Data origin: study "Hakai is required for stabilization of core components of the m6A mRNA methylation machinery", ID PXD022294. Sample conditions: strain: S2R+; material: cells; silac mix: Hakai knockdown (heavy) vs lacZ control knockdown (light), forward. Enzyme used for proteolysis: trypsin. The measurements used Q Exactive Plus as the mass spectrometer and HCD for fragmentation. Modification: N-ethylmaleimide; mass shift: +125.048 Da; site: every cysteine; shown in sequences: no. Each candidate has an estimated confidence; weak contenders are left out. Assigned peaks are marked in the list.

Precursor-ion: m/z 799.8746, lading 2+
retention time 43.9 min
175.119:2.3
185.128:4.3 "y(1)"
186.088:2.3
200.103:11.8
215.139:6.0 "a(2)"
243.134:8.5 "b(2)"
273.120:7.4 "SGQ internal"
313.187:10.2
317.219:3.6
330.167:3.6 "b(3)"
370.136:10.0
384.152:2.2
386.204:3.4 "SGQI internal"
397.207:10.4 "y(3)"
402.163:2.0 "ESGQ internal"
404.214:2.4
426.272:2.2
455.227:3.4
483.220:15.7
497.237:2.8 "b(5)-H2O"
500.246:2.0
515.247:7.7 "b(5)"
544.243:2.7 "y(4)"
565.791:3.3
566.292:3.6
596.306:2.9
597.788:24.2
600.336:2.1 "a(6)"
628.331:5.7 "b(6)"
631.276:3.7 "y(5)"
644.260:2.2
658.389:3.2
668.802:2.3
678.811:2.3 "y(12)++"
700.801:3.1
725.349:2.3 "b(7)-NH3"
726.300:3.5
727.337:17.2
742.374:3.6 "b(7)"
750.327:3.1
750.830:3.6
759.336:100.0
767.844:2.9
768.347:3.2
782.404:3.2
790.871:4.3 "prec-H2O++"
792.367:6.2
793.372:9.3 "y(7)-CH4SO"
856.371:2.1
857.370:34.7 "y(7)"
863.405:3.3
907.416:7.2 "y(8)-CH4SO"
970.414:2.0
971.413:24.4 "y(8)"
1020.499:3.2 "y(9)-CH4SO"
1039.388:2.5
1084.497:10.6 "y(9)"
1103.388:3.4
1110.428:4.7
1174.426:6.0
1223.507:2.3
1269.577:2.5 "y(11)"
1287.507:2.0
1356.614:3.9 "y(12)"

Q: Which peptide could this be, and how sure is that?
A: LESGQINPESM[Oxidation]PDR[Label:13C(6)15N(4)]
Chance of being right: 0.99
Lower-ranked matches: none

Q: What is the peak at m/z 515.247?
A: The ion b(5) accounts for m/z 515.247: the first 5 residues (LESGQ), charge 1+.